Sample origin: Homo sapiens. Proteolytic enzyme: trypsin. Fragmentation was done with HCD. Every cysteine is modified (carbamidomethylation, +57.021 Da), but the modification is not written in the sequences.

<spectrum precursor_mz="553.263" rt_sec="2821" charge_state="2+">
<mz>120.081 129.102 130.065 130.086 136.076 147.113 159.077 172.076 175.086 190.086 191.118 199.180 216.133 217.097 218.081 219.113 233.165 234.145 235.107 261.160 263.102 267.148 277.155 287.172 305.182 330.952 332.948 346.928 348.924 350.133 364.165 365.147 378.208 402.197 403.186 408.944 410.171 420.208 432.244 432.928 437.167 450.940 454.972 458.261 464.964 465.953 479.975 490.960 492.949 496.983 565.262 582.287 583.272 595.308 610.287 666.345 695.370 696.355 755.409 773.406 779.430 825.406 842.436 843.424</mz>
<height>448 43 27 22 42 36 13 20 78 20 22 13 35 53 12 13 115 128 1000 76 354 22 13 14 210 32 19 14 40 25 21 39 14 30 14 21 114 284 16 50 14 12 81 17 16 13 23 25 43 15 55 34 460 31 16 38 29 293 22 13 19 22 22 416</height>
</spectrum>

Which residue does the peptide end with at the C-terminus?
It is lysine (K).

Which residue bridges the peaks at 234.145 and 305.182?
Measured gap 71.037 versus residue mass 71.037: a match to alanine (A).

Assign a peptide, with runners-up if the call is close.
DFFLYN(deam)ASK
Est. probability: 99%
Also possible: none

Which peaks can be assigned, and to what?
147.113 is y1, 234.145 is y2, 305.182 is y3, 420.208 is y4, 583.272 is y5, 696.355 is y6, 843.424 is y7, 263.102 is b2, 410.171 is b3, 129.102 is y1-H2O, 130.086 is y1-NH3, 216.133 is y2-H2O, 287.172 is y3-H2O, 402.197 is y4-H2O, 403.186 is y4-NH3, 565.262 is y5-H2O, 825.406 is y7-H2O, 235.107 is a2, 159.077 is internal-AS, 233.165 is internal-FL-CO, 261.160 is internal-FL, 277.155 is internal-LY, 350.133 is internal-YN(deam)A, 437.167 is internal-YN(deam)AS, 120.081 is imm. F, 136.076 is imm. Y

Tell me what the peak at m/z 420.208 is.
The ion y4 gives the peak at m/z 420.208; it corresponds to the last 4 residues (NASK), charge 1+.

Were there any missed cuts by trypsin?
Count: 0.

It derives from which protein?
Calpain-3 (CAPN3, P20807), residues 523 to 531.